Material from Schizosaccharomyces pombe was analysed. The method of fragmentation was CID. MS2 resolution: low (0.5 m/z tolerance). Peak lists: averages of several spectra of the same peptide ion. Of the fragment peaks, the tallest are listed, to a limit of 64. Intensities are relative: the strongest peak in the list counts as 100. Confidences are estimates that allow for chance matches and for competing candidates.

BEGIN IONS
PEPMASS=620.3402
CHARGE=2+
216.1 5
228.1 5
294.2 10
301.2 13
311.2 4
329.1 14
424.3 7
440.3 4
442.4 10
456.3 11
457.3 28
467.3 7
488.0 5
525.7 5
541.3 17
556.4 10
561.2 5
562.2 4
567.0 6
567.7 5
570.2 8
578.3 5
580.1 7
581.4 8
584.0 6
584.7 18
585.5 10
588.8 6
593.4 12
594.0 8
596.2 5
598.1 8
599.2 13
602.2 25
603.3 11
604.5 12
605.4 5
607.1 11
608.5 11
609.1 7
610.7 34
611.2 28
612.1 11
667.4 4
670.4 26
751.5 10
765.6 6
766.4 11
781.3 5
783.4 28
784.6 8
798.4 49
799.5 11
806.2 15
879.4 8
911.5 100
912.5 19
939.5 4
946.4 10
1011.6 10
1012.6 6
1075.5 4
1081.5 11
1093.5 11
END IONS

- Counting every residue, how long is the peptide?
  Residues: 11.

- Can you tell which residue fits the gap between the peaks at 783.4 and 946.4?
  A gap of 163.0 fits tyrosine (Y), residue mass 163.1.

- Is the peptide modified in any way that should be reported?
  No reportable modification.

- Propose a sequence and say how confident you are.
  {"SAGILQNVYFK": "almost certain, 99%"}

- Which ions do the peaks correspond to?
  216.1,b3
294.2,y2
301.2,a4
311.2,b4-H2O
329.1,b4
424.3,b5-H2O
440.3,y3-NH3
442.4,b5
456.3,y7²⁺
457.3,y3
541.3,y9²⁺
556.4,y4
570.2,b6
611.2,precursor-H2O²⁺
667.4,b7-NH3
670.4,y5
765.6,b8-H2O
766.4,b8-NH3
781.3,y6-NH3
783.4,b8
784.6,b8 13C
798.4,y6
799.5,y6 13C
911.5,y7
912.5,y7 13C
946.4,b9
1075.5,b10-H2O
1081.5,y9
1093.5,b10

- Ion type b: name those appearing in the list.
  b3, b4, b5, b6, b8, b9 and b10.

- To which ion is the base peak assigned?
  m/z 911.5 is labelled y7, which refers to the last 7 residues (LQNVYFK), charge 1+.

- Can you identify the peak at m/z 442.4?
  At m/z 442.4: b5, corresponding to the first 5 residues (SAGIL), charge 1+.

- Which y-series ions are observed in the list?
  y2, y3, y4, y5, y6, y7 and y9.